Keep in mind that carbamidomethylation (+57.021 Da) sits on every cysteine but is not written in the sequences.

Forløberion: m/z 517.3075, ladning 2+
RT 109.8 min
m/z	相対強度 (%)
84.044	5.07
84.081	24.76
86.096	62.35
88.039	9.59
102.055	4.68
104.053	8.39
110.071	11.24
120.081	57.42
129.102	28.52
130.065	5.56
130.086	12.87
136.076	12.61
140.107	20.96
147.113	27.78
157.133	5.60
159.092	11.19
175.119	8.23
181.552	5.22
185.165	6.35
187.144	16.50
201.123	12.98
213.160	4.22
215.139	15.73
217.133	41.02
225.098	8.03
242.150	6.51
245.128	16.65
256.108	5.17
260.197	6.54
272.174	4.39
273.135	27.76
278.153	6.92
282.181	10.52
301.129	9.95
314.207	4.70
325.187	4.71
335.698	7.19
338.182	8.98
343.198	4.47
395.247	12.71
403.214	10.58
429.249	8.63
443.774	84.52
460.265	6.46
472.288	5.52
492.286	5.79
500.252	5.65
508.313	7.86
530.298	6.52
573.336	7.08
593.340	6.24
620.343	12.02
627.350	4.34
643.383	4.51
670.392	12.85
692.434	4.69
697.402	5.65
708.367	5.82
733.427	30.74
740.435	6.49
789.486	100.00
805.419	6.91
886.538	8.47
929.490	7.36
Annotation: 84.081 -> Imm-K-NH3; 86.096 -> Imm-L/I; 120.081 -> Imm-F; 129.102 -> y1-H2O; 130.086 -> y1-NH3; 147.113 -> y1; 187.144 -> int. TL-CO; 215.139 -> int. TL; 217.133 -> a2; 245.128 -> b2; 260.197 -> y2; 282.181 -> int. PK[+56.0262]; 395.247 -> y6²⁺; 429.249 -> int. PK[+56.0262]F; 443.774 -> y7²⁺; 508.313 -> y4; 530.298 -> int. PK[+56.0262]FT; 627.350 -> int. PPK[+56.0262]FT; 643.383 -> int. PK[+56.0262]FTL; 692.434 -> y5; 740.435 -> int. PPK[+56.0262]FTL; 789.486 -> y6; 886.538 -> y7
Rank 1: FPPK[+56.0262]FTLK, probability 90%
Calculated mass: 1032.6008 Da | Precursor error: -0.3 ppm | Intensity explained: 61% | Backbone bonds with an ion: 6 of 7 | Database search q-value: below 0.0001 | Protein match: Prelamin-A/C (LMNA, P02545) | Residues: 483-490 | Observed mass: 1032.600 Da

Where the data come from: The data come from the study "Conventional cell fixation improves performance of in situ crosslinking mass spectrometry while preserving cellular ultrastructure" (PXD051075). Organisms in this study: Escherichia coli and Homo sapiens. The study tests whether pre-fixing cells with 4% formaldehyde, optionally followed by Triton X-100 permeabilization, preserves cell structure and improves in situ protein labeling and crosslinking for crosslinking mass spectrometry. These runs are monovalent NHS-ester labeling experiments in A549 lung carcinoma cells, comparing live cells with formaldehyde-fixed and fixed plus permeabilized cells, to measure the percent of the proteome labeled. Sample details: strain: A549; material: cells; treatment: no fixation; dose: 1 mM labeling reagent; time: 30 min labeling; medium: Ham's F-12K with 10% FBS. The protease here was trypsin. For these measurements the instrument was Orbitrap Eclipse and fragmentation was done by HCD.